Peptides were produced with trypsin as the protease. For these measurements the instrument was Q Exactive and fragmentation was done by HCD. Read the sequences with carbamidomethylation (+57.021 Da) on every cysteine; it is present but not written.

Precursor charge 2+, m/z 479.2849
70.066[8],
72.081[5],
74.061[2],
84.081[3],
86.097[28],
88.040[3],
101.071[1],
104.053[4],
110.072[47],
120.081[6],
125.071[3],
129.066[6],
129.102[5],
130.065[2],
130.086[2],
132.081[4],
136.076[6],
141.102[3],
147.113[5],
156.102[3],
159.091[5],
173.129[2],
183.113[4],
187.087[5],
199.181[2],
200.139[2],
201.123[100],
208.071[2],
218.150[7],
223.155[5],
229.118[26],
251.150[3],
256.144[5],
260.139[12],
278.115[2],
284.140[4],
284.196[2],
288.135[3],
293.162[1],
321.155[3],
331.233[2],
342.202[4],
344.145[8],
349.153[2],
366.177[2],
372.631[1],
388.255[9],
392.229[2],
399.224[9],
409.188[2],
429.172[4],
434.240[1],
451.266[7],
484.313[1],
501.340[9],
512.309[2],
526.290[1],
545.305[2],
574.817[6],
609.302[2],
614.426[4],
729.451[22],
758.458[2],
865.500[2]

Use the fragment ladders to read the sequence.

Precursor: m/z 479.2849; charge: 2+; neutral mass: 956.555 Da.

In the y series, reading runs from the C-terminus and begins at water plus a proton (19.018):
y1 147.113: +128.095 = K
y2 218.150: +71.037 = A
y3 331.233: +113.083 = L/I
y4 388.255: +57.022 = G
y5 501.340: +113.085 = L/I
y6 614.426: +113.086 = L/I
y7 729.451: +115.025 = D
The last y ion falls 228.11 short of MH+, which corresponds to a gap (could be D + L/I, or E + V, or M + P, in either order)

Starting from a proton (1.007), the b series reads from the N-terminus:
b2 229.118: +228.111 = a gap (could be D + L/I, or E + V, or M + P, in either order)
b3 344.145: +115.027 = D

Result: {228.111}DLLGLAK, incomplete where a mass is shown. L = Leu or Ile.

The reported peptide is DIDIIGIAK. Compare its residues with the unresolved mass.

DI weighs 228.111, for the gap of 228.111.
The whole peptide comes to 956.554 Da, against 956.555 measured.

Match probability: 99%
Ions assigned: 147.113 [y_1+] | 218.150 [y_2+] | 331.233 [y_3+] | 388.255 [y_4+] | 501.340 [y_5+] | 614.426 [y_6+] | 729.451 [y_7+] | 229.118 [b_2+] | 344.145 [b_3+] | 129.102 [y_1-H2O+] | 130.086 [y_1-NH3+] | 200.139 [y_2-H2O+] | 484.313 [y_5-NH3+] | 88.040 [a_1+] | 201.123 [a_2+] | 284.196 [int IIG] | 342.202 [int IDI] | 399.224 [int DIIG] | 84.081 [imm K-NH3] | 86.097 [imm L/I]